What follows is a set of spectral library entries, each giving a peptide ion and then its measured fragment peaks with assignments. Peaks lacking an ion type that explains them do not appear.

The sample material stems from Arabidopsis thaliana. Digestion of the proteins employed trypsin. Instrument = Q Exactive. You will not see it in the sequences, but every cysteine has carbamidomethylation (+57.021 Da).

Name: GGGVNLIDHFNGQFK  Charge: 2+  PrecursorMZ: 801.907
(368.158 20) b5-NH3
(481.246 13) b6-NH3
(498.270 24) b6
(553.281 7) y9 2+
(593.298 13) y5
(666.831 11) y11 2+
(740.365 42) y6
(792.902 25) parent-H2O 2+
(877.436 57) y7
(992.456 100) y8
(1105.547 91) y9
(1124.526 15) b11
(1218.638 18) y10
(1309.626 16) b13
(1332.669 56) y11
Assignment confidence: 99%

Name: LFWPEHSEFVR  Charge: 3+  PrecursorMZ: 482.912
(387.698 44) y6 2+
(500.748 99) y8 2+
(585.277 100) y9-NH3 2+
(593.785 27) y9 2+
(637.333 46) y5
(774.396 39) y6
(903.427 32) y7
(1000.486 73) y8
Assignment confidence: 99%